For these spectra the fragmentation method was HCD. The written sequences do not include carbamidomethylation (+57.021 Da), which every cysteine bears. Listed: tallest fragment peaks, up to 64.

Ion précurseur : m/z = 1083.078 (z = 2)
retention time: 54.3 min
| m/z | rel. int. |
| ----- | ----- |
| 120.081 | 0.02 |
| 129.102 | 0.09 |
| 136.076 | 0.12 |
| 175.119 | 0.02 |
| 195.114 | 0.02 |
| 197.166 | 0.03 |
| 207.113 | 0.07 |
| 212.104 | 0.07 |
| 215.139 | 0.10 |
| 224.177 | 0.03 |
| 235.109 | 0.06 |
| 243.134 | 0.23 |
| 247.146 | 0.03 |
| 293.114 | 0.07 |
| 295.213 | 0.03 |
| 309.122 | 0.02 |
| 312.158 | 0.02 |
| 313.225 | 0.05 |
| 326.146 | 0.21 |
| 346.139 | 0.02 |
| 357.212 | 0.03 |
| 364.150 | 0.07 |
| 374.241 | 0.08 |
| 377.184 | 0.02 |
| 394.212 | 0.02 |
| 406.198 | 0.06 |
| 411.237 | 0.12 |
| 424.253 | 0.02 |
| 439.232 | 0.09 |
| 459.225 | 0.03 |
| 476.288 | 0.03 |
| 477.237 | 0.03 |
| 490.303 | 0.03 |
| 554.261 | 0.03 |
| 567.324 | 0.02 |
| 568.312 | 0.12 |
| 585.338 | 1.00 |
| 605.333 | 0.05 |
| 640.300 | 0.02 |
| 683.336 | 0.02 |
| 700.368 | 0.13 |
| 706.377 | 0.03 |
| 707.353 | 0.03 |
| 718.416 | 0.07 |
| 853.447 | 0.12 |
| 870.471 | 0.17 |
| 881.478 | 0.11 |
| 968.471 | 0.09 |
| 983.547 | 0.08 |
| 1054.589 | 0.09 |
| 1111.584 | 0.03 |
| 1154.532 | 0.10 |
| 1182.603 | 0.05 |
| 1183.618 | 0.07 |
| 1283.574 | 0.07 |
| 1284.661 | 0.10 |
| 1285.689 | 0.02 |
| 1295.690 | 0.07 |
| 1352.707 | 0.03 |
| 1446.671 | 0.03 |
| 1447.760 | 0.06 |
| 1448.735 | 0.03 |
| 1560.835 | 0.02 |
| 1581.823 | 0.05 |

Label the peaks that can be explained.
- y(3), 374.241
- y(5), 585.338
- y(6), 700.368
- y(8), 870.471
- y(9), 983.547
- y(10), 1054.589
- y(11), 1183.618
- y(13), 1447.760
- y(14), 1560.835
- b(3), 313.225
- b(4), 476.288
- b(5), 605.333
- b(6), 718.416
- b(7), 881.478
- b(9), 1111.584
- b(10), 1182.603
- b(11), 1295.690
- b(12), 1352.707
- y(1)-H2O, 129.102
- y(3)-NH3, 357.212
- y(5)-NH3, 568.312
- y(6)-NH3, 683.336
- y(8)-NH3, 853.447
- b(2)-H2O, 224.177
- b(3)-H2O, 295.213
- internal-AY-CO, 207.113
- internal-PN, 212.104
- internal-EL-CO, 215.139
- internal-AY, 235.109
- internal-EL, 243.134
- internal-YE, 293.114
- internal-PNN, 326.146
- internal-AYE-H2O, 346.139
- internal-AYE, 364.150
- internal-YEL, 406.198
- internal-PNNI, 439.232
- internal-LAYE, 477.237
- Y immonium, 136.076

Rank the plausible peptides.
KLAYELYTEALGIDPNNIK [99%]

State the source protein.
DnaJ homolog subfamily C member 7 (DNAJC7, Q99615), residues 273 to 291.